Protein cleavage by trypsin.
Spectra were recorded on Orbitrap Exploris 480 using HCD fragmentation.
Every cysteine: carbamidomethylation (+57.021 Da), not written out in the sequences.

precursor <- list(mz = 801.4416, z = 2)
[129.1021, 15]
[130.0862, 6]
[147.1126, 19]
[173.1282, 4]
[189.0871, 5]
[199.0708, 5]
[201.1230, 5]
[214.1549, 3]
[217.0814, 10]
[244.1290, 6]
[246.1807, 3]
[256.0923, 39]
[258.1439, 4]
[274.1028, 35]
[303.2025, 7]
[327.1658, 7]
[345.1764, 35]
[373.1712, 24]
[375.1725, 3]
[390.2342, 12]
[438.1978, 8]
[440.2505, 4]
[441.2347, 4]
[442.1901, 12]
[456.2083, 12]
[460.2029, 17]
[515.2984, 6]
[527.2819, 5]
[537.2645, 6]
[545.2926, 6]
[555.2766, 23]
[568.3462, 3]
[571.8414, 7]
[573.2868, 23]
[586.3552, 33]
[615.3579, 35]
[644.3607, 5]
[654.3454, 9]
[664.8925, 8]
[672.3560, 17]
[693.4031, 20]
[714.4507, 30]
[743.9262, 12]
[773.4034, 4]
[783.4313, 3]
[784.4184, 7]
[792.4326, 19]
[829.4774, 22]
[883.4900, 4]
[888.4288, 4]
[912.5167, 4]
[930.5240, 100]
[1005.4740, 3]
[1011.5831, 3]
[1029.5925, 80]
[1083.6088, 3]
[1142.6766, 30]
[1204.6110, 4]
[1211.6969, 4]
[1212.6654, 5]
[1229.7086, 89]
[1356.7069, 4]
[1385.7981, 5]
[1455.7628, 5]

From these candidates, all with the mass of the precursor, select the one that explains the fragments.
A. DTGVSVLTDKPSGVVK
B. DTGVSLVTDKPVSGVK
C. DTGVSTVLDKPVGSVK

Candidate B, DTGVSLVTDKPVSGVK. Tally of matched b and y ions: 23 for A, 28 for B and 23 for C.

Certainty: very high
Fragment assignments: y1-H2O at 129.1021; y1-NH3 at 130.0862; y1 at 147.1126; internal SL-CO at 173.1282; a2 at 189.0871; b2-H2O at 199.0708; internal SL at 201.1230; b2 at 217.0814; internal DK at 244.1290; y2 at 246.1807; b3-H2O at 256.0923; internal TGV at 258.1439; b3 at 274.1028; y3 at 303.2025; a4 at 345.1764; b4 at 373.1712; y4 at 390.2342; internal DKPV at 440.2505; b5-H2O at 442.1901; b5 at 460.2029; y10^2 at 515.2984; a6 at 545.2926; b6-H2O at 555.2766; y6-H2O at 568.3462; y11^2 at 571.8414; b6 at 573.2868; y6 at 586.3552; y12^2 at 615.3579; a7 at 644.3607; b7-H2O at 654.3454; y13^2 at 664.8925; b7 at 672.3560; y14^2 at 693.4031; y7 at 714.4507; y15^2 at 743.9262; b8 at 773.4034; p-H2O^2 at 792.4326; y8 at 829.4774; b9 at 888.4288; y9-H2O at 912.5167; y9 at 930.5240; y10-H2O at 1011.5831; y10 at 1029.5925; y11 at 1142.6766; y12-H2O at 1211.6969; y12 at 1229.7086; b14 at 1356.7069; y14 at 1385.7981; b15 at 1455.7628